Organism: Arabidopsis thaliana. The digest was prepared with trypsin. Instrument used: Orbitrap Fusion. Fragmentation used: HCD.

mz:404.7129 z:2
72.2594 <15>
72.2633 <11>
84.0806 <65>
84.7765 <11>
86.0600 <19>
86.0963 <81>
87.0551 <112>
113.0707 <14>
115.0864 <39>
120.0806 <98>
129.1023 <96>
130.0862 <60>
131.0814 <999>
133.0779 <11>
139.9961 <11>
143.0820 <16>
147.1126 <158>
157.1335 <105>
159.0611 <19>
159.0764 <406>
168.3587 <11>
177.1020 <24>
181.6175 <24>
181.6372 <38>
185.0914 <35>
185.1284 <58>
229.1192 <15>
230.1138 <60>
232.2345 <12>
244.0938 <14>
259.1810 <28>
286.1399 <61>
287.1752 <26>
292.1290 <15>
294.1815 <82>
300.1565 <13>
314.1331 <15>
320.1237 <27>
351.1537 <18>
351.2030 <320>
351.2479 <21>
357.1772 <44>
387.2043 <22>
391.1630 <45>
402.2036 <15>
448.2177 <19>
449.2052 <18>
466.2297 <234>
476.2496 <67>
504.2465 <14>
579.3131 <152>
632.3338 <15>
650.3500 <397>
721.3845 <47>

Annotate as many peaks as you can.
147.1126,y1 +K
294.1815,y2 +F
351.2030,y3 +G
466.2297,y4 +D
579.3131,y5 +L
650.3500,y6 +A
721.3845,y7 +A
159.0764,b2 +SA
230.1138,b3 +A
129.1023,y1-H2O
130.0862,y1-NH3
448.2177,y4-H2O
449.2052,y4-NH3
632.3338,y6-H2O
131.0814,a2
115.0864,AA-CO internal
143.0820,AA internal
157.1335,AL-CO internal
185.1284,AL internal
229.1192,LD internal
286.1399,LDG internal
300.1565,ALD internal
320.1237,DGF internal
357.1772,ALDG internal
84.0806,imm(K-NH3)
86.0963,imm(L/I)
120.0806,imm(F)

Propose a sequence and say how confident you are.
SAALDGFK, probability 99%

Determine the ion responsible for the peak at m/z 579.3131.
Identity of m/z 579.3131: y5 - the last 5 residues (LDGFK), charge 1+.